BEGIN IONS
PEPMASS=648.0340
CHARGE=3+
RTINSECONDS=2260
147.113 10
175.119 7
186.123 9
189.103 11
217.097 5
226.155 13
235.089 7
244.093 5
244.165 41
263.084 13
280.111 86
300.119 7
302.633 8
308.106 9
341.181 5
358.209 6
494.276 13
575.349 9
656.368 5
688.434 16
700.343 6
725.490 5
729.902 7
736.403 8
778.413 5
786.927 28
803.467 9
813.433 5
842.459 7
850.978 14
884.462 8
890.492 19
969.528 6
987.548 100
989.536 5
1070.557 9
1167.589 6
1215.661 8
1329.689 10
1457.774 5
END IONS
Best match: GAIKNFLQSLRENINPK
Probability: 0.99
PTMs: none
Precursor error: +0.3 ppm
Matched intensity: 27%
Observed mass: 1941.080 Da
Fragment matches: 147.113 y(1), 244.165 y(2), 358.209 y(3), 656.368 y(11)++, 729.902 y(12)++, 786.927 y(13)++, 850.978 y(14)++, 736.403 b(13)++, 226.155 y(2)-H2O, 341.181 y(3)-NH3, 778.413 y(13)-NH3++, 842.459 y(14)-NH3++
Likely also present: C(cam)FPSDLSLLSR (2+, m/z 647.83): 175.119 y(1), 308.106 b(2), 575.349 y(5), 688.434 y(6), 803.467 y(7), 890.492 y(8), 987.548 y(9)

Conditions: The sample is from Echinococcus multilocularis. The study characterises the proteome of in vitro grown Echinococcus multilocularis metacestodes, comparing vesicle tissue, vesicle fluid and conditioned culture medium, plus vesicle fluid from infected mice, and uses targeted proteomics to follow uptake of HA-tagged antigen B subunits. The sample: material: metacestode vesicle tissue; method: nanoLC C18, Q Exactive, data-dependent label-free. Enzymatic digestion was performed using trypsin. Dissociation method: HCD.